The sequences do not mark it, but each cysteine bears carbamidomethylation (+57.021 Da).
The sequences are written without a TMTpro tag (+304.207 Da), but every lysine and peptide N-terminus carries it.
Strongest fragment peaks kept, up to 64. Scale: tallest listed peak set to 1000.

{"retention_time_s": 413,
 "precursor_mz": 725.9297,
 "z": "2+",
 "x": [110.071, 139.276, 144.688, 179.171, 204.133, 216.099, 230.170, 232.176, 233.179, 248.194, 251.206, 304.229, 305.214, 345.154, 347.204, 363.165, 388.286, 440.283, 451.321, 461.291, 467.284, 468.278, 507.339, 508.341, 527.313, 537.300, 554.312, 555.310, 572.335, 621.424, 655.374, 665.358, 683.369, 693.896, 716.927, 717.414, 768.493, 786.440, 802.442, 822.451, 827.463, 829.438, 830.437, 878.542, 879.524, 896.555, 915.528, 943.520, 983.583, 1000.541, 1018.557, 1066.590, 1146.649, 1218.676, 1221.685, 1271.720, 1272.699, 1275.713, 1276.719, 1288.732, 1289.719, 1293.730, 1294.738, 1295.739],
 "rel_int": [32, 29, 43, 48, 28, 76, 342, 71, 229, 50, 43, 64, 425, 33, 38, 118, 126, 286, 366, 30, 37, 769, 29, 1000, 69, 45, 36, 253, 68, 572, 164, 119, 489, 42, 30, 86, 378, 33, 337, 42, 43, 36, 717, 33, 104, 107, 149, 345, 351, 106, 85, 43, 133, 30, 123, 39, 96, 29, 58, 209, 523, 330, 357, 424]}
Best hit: YSQFLGK (almost certain, 99%)
Molecular formula: C56[13C]14H109N11[15N]4O17 | Precursor error: -2.0 ppm | Share of listed intensity explained: 65% | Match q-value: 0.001 | Cleavage: one end was not made by the enzyme | Order not shown by the fragments: none
Peak assignments: int. SQ at 216.099 | intact tag at 305.214 | int. SQF-H2O at 345.154 | int. SQF at 363.165 | a1 at 440.283 | y1 at 451.321 | b1 at 468.278 | y2 at 508.341 | a2 at 527.313 | b2-H2O at 537.300 | b2 at 555.310 | y3 at 621.424 | a3 at 655.374 | b3-H2O at 665.358 | b3 at 683.369 | prec-H2O++ at 716.927 | prec-NH3++ at 717.414 | y4 at 768.493 | a4 at 802.442 | b4 at 830.437 | y5-NH3 at 879.524 | y5 at 896.555 | a5 at 915.528 | b5 at 943.520 | y6 at 983.583 | b6 at 1000.541

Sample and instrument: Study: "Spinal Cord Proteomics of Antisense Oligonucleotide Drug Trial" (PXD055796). Organism of origin: Homo sapiens. Recorded for this sample: run type: fraction series; material: spinal cord tissue; extract: high-pH reversed-phase peptide fraction; fraction: 24. Protein digestion was performed with trypsin. Mass spectrometer Orbitrap Astral, fragmentation HCD.